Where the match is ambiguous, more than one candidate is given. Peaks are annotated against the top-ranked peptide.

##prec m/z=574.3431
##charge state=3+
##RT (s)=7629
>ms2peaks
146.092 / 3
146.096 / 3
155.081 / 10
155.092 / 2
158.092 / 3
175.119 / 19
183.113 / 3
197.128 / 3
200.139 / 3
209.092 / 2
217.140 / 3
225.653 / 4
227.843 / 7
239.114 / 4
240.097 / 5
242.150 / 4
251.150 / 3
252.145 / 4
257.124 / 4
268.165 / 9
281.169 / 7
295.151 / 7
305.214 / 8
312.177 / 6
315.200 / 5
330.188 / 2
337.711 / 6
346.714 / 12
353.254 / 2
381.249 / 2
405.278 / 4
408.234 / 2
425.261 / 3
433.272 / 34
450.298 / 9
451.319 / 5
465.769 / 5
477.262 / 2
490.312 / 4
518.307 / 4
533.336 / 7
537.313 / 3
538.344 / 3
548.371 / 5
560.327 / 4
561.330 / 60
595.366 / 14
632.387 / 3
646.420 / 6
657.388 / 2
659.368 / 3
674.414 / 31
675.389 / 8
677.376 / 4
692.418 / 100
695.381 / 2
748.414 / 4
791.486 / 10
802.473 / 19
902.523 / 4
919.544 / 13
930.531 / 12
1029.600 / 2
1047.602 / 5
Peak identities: 175.119: y1, 312.177: y2, 425.261: y3, 538.344: y4, 595.366: y5, 692.418: y6, 346.714: y6^2, 791.486: y7, 919.544: y8, 1047.602: y9, 433.272: b1, 561.330: b2, 674.414: b3, 802.473: b4, 930.531: b5, 1029.600: b6, 158.092: y1-NH3, 295.151: y2-NH3, 408.234: y3-NH3, 675.389: y6-NH3, 902.523: y8-NH3, 657.388: b3-NH3, 405.278: a1, 533.336: a2, 646.420: a3, 155.081: int PG, 197.128: int VP, 242.150: int QL, 251.150: int LH, 257.124: int QQ, 268.165: int PGL, 381.249: int PGLL, 518.307: int PGLLH, 305.214: intact tag
Putative IDs:
#1 (tmtpro)-QQLQQVPGLLHR | secure
Modifications: a TMTpro tag on the N-terminus | Molecular formula: C70[13C]7H130N22[15N]2O20 | Monoisotopic mass: 1720.0069 Da | Precursor error: +0.3 ppm | Cleavages seen: 11 of 11 | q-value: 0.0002 | Protein: Tubulin--tyrosine ligase-like protein 12 (TTLL12, Q14166) | Protein positions: 133-144 | Precursor neutral mass: 1720.007 Da | Order taken from the database: none

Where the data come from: The sample was prepared from Homo sapiens. Recorded for this sample: method: TMTpro 18-plex, Orbitrap HCD MS2. Digestion protease: trypsin. The method of fragmentation was HCD.